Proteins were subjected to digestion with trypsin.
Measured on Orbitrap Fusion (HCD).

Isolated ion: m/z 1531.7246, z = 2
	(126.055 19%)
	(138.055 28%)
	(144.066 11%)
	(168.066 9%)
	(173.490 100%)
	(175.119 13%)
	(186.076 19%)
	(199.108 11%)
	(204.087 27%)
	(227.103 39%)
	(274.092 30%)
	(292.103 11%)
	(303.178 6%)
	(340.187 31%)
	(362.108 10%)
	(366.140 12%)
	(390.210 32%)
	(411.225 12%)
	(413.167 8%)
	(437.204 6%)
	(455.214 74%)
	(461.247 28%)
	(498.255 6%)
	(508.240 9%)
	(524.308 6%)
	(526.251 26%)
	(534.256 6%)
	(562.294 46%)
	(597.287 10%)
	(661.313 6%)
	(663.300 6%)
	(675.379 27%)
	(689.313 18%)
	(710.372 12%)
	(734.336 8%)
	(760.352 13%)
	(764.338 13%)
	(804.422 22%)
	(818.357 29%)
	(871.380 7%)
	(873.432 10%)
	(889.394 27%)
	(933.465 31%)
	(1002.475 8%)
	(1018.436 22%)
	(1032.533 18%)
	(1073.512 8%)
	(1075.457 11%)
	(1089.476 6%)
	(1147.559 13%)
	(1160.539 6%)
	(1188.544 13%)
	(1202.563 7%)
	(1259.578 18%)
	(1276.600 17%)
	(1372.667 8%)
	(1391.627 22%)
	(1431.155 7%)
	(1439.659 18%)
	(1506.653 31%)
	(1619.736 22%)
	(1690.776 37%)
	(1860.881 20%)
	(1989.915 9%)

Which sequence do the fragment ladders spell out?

The neutral mass calculated from the precursor m/z 1531.7246 and charge 2+ is 3061.435 Da.

We read the y series from the C-terminus, starting from water plus a proton (19.018):
y1 175.119: +156.101 = R
y2 303.178: +128.059 = Q
y3 390.210: +87.032 = S
y4 461.247: +71.037 = A
y5 562.294: +101.047 = T
y6 675.379: +113.085 = L/I
y7 804.422: +129.043 = E
y8 933.465: +129.043 = E
y9 1032.533: +99.068 = V
y10 1147.559: +115.026 = D
y11 1276.600: +129.041 = E
y12 1391.627: +115.027 = D
y13 1506.653: +115.026 = D
y14 1619.736: +113.083 = L/I
y15 1690.776: +71.040 = A
y17 1860.881: +170.105 = tentatively A + V, or G + L/I, order unknown
y18 1989.915: +129.034 = E
Last y ion to whole peptide (MH+): 1072.53 = an unresolved gap

Take a proton (1.007) as the start and read the b series from the N-terminus:
b 411.225: +410.218 = an unresolved gap
b 524.308: +113.083 = L/I
b 710.372: +186.064 = tentatively W, or A + D, or E + G, order unknown
b 873.432: +163.060 = Y
b 1002.475: +129.043 = E
b 1073.512: +71.037 = A
b 1202.563: +129.051 = E
b 1259.578: +57.015 = G
b 1372.667: +113.089 = L/I

From these steps alone: <410.218>L<186.064>YEAEGLALDDEDVEELTASQR. Each L may be isoleucine.

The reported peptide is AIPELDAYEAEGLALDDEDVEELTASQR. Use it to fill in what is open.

410.218 Da is AIPE, whose residues add up to 410.217.
186.064 Da is DA, whose residues add up to 186.064.
Calculated mass 3061.425 Da; observed 3061.435 Da.

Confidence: high
Explained peaks:
internal PELD	455.21
y5	562.29
internal PE	227.10
y15	1690.78
y3	390.21
internal IPE	340.19
y8	933.47
y13	1506.65
y4	461.25
y6	675.38
internal PELDA	526.25
y14	1619.74
y12	1391.63
y7	804.42
y17	1860.88
y9	1032.53
internal PELDAY	689.31
b12	1259.58
y26++	1439.66
y11	1276.60
y10	1147.56
y1	175.12
b7	710.37
b4	411.23
internal PE-CO	199.11
b8	873.43
y18	1989.92
b9	1002.48
b10	1073.51
b13	1372.67
b11	1202.56
y26-NH3++	1431.16
b5	524.31
y2	303.18